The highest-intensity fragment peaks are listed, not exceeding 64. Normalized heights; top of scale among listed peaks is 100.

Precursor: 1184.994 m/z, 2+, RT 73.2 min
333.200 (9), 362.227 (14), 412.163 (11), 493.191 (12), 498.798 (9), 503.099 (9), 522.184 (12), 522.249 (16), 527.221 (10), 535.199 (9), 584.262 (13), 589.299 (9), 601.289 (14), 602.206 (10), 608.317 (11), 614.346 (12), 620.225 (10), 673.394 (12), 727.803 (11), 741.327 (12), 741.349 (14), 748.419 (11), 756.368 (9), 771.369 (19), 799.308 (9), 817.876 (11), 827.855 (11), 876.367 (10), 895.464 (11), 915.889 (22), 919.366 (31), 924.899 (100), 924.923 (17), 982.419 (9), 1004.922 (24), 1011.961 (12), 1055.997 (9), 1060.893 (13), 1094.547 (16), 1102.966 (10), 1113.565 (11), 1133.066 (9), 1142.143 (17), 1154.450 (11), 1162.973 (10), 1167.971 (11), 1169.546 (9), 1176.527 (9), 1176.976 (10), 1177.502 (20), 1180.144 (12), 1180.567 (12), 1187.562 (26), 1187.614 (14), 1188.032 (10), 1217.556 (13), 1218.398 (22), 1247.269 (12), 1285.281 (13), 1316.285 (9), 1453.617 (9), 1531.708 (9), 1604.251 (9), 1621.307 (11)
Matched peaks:
827.855 y_15++
876.367 y_16++
924.899 y_17++
1004.922 y_18++
919.366 b_8
589.299 y_5-H2O
915.889 y_17-H2O++
412.163 int. C[Carbamidomethyl]PPG
Suggested sequence: VC[Carbamidomethyl]TC[Carbamidomethyl]PPGFGGDGFSC[Carbamidomethyl]YGDIFR 90%
Elemental formula: C103H145N27O32S3
Monoisotopic mass: 2367.9711 Da
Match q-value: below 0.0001
Residues the ladder does not order: V1-T3, G7-F8, G9-R21

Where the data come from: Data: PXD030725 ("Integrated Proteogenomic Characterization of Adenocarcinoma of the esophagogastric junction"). The material is from Homo sapiens. Conditions of this sample: material: esophagogastric junction tissue. The digestion used trypsin. Analysis was carried out on autoflex.